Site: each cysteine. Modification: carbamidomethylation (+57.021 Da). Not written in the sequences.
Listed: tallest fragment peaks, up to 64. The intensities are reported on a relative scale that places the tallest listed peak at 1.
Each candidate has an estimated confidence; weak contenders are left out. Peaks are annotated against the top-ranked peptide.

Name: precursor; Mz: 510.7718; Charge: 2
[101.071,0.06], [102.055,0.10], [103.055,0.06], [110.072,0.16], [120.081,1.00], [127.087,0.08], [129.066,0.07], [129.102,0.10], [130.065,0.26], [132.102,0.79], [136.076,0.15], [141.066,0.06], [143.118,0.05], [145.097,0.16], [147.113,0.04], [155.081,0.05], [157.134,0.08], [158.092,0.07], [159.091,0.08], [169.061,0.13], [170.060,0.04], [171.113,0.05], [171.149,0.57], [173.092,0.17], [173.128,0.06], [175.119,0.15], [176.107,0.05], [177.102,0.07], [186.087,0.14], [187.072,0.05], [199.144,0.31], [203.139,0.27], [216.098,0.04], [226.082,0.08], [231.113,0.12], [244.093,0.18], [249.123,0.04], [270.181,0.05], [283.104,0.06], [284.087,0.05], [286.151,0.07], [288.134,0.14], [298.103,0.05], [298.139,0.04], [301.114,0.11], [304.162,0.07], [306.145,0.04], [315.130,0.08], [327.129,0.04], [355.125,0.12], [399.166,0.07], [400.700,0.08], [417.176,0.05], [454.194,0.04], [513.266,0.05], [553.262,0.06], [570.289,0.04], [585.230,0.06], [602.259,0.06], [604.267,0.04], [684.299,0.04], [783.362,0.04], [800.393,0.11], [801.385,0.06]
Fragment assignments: y1+ = 132.102 | y2+ = 203.139 | b2+ = 199.144 | b3+ = 270.181 | b5+ = 513.266 | b6+ = 570.289 | b6-NH3+ = 553.262 | b8-H2O+ = 800.393 | b8-NH3+ = 801.385 | a2+ = 171.149 | internal VA-CO = 143.118 | internal TA-CO = 145.097 | internal TA-H2O = 155.081 | internal AN-CO = 158.092 | internal EG-H2O = 169.061 | internal VA = 171.113 | internal TA = 173.092 | internal AN = 186.087 | internal EG = 187.072 | internal NE-CO = 216.098 | internal NE-H2O = 226.082 | internal FT-H2O = 231.113 | internal NE = 244.093 | internal FT = 249.123 | internal NEG-H2O = 283.104 | internal GFT-H2O = 288.134 | internal NEG = 301.114 | internal GFT = 306.145 | internal ANE = 315.130 | E immonium = 102.055 | F immonium = 120.081
Sequence: VVANEGFTAL
Estimated confidence: secure, 99%
PTMs: none
Elemental formula: C46H73N11O15
Theoretical neutral mass: 1019.5288 Da
Intensity explained: 67%
Bond coverage: 6 of 9
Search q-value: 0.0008
Stretches of unproven order: N4-E5, F7-T8

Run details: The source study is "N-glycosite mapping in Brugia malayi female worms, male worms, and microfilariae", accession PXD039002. This one is from Brugia malayi. Sample conditions: material: microfilariae; time: microfilariae; treatment: PNGase F deglycosylation in 18O water; extract: total tryptic peptides (no enrichment). Protease for the digest: trypsin. Fragment spectra were generated by HCD and measured on Q Exactive.